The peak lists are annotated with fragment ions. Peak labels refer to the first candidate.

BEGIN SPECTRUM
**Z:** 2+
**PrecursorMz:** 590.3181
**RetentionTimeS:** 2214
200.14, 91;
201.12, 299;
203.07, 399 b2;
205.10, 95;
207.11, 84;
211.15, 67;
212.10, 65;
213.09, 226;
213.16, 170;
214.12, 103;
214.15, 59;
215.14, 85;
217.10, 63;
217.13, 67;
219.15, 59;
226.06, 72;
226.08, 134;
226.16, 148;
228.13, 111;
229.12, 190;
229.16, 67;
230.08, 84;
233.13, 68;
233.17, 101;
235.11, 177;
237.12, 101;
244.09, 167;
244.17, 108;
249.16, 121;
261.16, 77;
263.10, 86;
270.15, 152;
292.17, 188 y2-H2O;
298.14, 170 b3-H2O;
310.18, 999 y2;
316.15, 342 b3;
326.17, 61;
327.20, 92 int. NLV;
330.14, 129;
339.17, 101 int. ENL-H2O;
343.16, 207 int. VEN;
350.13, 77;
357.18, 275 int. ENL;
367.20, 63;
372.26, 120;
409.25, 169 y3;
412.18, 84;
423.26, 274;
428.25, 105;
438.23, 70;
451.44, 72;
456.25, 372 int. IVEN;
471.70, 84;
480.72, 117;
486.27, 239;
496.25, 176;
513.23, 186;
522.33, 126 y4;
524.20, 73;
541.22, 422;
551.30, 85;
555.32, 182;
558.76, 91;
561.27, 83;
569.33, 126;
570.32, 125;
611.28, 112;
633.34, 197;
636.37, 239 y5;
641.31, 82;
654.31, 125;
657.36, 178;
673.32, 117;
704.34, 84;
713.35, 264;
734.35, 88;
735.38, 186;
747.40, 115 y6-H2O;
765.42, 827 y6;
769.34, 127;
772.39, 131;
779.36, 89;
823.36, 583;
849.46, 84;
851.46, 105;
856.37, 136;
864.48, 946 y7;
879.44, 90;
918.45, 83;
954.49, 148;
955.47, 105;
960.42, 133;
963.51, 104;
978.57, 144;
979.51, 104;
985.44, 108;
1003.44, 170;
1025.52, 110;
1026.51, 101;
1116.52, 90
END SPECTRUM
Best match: SDIVENLVYK, probability 0.99
PTMs: none
Theoretical neutral mass: 1178.6183 Da
Precursor mass error: +2.8 ppm
Share of listed intensity explained: 34%
Bond coverage: 7 of 9
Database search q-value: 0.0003
Species: Galleria mellonella
Neutral mass: 1178.622 Da
Residues the ladder does not order: S1-D2, Y9-K10

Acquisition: The sample material stems from Galleria mellonella. Conditions of this sample: material: saliva; time: larva; medium: beeswax. Protein digestion was performed with trypsin. Instrument: Q Exactive HF.